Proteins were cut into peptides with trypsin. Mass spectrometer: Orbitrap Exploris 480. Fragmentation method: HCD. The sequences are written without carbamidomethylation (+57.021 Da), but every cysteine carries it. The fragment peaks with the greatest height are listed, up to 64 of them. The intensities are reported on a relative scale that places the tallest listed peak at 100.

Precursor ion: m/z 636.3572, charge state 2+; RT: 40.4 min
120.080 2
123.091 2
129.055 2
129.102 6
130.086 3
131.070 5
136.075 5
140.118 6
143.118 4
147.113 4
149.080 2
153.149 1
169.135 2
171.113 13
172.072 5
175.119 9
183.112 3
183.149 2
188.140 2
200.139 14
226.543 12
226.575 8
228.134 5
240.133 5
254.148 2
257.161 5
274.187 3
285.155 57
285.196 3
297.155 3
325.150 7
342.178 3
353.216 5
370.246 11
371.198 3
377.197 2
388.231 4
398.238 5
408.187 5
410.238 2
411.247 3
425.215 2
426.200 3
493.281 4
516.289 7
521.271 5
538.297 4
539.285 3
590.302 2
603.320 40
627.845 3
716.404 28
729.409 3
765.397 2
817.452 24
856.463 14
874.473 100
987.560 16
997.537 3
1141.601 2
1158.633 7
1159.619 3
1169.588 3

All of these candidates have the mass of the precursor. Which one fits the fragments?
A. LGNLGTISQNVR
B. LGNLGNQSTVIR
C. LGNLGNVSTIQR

Answer: A (LGNLGTISQNVR).

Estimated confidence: 99%
Peak labels: y8 at 874.473 | b3 at 285.155 | y5 at 603.320 | y6 at 716.404 | y7 at 817.452 | y9 at 987.560 | y8-H2O at 856.463 | internal-NL-CO at 200.139 | b2 at 171.113 | a4 at 370.246 | y1 at 175.119 | y4 at 516.289 | internal-NL at 228.134 | b4 at 398.238 | internal-GN at 172.072 | a3 at 257.161 | b6-H2O at 538.297 | a2 at 143.118 | y3 at 388.231 | b6-NH3 at 539.285 | y2 at 274.187 | p-NH3²⁺ at 627.845 | internal-QNV at 342.178 | y11-NH3 at 1141.601